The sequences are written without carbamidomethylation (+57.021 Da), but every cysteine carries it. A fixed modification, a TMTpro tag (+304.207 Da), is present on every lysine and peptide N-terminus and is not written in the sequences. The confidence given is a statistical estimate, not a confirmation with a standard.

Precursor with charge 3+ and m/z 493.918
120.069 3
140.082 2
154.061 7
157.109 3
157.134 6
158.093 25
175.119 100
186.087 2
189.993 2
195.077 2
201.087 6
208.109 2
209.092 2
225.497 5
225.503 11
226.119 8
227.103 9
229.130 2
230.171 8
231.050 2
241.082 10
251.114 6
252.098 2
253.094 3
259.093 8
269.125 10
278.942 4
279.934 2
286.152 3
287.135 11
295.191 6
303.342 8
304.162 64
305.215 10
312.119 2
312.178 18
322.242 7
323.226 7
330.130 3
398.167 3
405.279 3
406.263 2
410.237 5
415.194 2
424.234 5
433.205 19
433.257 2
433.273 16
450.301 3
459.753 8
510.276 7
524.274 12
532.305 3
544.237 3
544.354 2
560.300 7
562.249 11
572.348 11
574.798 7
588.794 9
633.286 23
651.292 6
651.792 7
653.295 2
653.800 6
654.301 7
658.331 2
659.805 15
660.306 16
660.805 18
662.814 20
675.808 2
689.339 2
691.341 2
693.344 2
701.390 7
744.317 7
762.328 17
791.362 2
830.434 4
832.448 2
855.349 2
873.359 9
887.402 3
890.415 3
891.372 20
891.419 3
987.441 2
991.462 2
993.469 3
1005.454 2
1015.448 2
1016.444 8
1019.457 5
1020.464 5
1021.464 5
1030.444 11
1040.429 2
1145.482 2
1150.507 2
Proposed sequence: QREEAEEER
Probability correct: 99%
PTMs: only the fixed ones | Formula: C53[13C]7H99N17[15N]2O24 | Intensity explained: 57% | Cleavages seen: 8 of 8 | Protein's organism: Rattus norvegicus | Residues whose order the peaks leave open: none
Ions assigned:
- 157.11: y1-18
- 158.09: y1-17
- 175.12: y1
- 201.09: internal EA
- 241.08: internal EE-18
- 259.09: internal EE
- 286.15: y2-18
- 287.14: y2-17
- 295.19: b2(2+)
- 304.16: y2
- 305.22: tag ion
- 312.12: internal EEA-18
- 330.13: internal EEA
- 405.28: a1
- 415.19: y3-18
- 424.23: b4(2+)
- 433.21: y3
- 433.27: b1
- 459.75: b5(2+)
- 524.27: b6(2+)
- 544.24: y4-18
- 562.25: y4
- 572.35: b2-17
- 588.79: b7(2+)
- 633.29: y5
- 701.39: b3-17
- 744.32: y6-18
- 762.33: y6
- 830.43: b4-17
- 873.36: y7-18
- 891.37: y7
- 1030.44: y8-17

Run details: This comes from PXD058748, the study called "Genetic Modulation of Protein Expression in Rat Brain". Sample from Rattus norvegicus. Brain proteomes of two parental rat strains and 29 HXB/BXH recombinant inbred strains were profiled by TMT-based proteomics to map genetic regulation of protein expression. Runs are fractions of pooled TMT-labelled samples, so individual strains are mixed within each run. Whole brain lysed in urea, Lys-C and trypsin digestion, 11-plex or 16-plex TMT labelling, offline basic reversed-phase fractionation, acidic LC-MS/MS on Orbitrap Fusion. Sample details: material: whole brain. Digested with trypsin. Instrument: Orbitrap Fusion; fragmentation: HCD.